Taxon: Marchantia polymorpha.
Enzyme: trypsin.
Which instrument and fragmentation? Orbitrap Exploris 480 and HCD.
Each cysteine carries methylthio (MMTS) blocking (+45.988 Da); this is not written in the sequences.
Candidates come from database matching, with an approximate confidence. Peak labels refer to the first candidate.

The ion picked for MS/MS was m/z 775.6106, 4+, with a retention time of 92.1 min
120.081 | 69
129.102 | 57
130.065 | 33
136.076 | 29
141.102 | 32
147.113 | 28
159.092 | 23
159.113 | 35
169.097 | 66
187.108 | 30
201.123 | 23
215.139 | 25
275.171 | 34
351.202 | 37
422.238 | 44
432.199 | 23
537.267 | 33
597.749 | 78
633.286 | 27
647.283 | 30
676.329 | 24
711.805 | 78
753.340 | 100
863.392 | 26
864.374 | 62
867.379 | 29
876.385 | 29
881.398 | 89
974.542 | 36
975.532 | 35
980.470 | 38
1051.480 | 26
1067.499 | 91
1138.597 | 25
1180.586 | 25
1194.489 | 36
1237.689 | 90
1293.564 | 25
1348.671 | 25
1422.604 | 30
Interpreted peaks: y1 = 147.11; y3 = 275.17; y4 = 422.24; y5 = 537.27; y7 = 753.34; y8 = 881.40; y9 = 980.47; y10 = 1067.50; y11 = 1180.59; y13 = 1348.67; b11 = 1194.49; b11++ = 597.75; b12 = 1293.56; b12++ = 647.28; b13 = 1422.60; b13++ = 711.81; b16++ = 876.39; y1-H2O = 129.10; y2-NH3 = 201.12; y8-H2O = 863.39; y8-NH3 = 864.37; y8-H2O++ = 432.20; b2-NH3 = 169.10; b16-H2O++ = 867.38; b20-H2O++ = 1051.48; int(SV-CO) = 159.11; int(SV) = 187.11; F immonium = 120.08
Call: KGTKGDDDDFDVEISEPAISVQSEDFGAK
Certainty: 90%
Alternative assignments: -
Modifications: none
Elemental formula: C132H203N33O53
Monoisotopic mass: 3098.4204 Da
Bond coverage: 13 of 28
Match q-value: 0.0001
Observed mass: 3098.413 Da